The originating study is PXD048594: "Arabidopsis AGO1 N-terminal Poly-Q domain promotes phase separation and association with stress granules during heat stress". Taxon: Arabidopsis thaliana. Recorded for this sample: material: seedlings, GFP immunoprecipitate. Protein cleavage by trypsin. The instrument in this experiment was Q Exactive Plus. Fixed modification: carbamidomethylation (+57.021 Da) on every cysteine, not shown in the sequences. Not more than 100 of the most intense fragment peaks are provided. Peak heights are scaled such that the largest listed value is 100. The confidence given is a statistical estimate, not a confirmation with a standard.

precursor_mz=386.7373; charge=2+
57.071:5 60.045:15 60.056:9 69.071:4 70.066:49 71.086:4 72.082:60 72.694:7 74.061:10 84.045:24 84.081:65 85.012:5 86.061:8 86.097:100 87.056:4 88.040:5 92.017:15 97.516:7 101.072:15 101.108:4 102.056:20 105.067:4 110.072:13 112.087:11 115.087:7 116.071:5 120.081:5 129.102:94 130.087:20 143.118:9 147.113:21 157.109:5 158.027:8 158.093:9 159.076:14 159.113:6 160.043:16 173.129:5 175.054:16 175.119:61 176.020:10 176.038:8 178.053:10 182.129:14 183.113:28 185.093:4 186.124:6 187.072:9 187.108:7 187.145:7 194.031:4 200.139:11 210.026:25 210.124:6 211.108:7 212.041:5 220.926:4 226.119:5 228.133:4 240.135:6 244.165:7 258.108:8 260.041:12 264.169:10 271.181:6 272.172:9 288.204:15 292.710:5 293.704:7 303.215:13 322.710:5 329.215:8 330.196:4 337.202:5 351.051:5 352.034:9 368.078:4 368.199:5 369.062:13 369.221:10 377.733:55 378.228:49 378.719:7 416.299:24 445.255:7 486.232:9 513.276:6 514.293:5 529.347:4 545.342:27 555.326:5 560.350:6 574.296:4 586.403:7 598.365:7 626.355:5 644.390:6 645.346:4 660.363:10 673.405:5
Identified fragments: 72.082: immonium V; 84.081: immonium K-NH3; 86.097: immonium L/I; 88.040: a(1); 101.108: immonium K; 112.087: immonium R-NH3; 157.109: y(1)-H2O; 158.093: y(1)-NH3; 159.076: a(2); 175.119: y(1); 187.072: b(2); 258.108: b(3); 293.704: y(5)^2; 303.215: y(2); 377.733: precursor-H2O^2; 378.228: precursor-NH3^2; 416.299: y(3); 586.403: y(5)
Match: DAAVLKR, about even, 55%; else none of these, about even, 45%